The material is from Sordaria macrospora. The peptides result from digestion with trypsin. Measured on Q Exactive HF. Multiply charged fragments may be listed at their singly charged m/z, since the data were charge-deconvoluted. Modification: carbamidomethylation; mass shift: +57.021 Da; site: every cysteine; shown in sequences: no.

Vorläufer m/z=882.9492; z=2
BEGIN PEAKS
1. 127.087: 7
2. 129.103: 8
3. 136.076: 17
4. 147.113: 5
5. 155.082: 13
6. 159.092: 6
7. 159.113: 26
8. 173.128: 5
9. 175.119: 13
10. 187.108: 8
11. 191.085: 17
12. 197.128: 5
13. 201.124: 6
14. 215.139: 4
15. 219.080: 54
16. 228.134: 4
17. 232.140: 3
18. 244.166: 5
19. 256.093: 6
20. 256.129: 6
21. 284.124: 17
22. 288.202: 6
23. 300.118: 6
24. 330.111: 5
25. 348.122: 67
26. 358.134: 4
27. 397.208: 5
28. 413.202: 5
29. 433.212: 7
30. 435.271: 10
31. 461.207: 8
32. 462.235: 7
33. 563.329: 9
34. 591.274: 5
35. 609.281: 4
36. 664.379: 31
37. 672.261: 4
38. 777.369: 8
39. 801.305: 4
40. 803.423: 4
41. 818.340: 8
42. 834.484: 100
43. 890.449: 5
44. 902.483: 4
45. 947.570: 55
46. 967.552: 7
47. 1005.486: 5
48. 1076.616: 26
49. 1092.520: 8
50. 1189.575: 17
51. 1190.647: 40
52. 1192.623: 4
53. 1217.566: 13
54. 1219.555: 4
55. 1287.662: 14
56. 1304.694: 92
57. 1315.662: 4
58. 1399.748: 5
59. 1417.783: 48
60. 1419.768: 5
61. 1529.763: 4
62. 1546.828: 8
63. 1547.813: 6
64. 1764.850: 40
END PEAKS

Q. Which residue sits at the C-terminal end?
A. Residue: arginine (R).

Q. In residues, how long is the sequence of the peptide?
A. A total of 15 residues.

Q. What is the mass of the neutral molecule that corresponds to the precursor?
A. 1763.884 Da; that is (m/z − 1.00728) times 2.

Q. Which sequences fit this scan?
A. M[+15.9949]AEINNEIGLTQFLR (99%)

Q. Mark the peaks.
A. 155.082: b(2)-64; 175.119: y(1); 191.085: a(2); 197.128: LT-18 internal; 215.139: LT internal; 219.080: b(2); 228.134: IN internal; 284.124: b(3)-64; 288.202: y(2); 330.111: b(3)-18; 348.122: b(3); 358.134: NNE internal; 397.208: b(4)-64; 433.212: a(4); 435.271: y(3); 461.207: b(4); 563.329: y(4); 664.379: y(5); 672.261: b(6)-17; 801.305: b(7)-17; 818.340: b(7); 834.484: y(7); 947.570: y(8); 1076.616: y(9); 1190.647: y(10); 1287.662: y(11)-17; 1304.694: y(11); 1417.783: y(12); 1546.828: y(13)

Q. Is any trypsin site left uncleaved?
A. None were missed.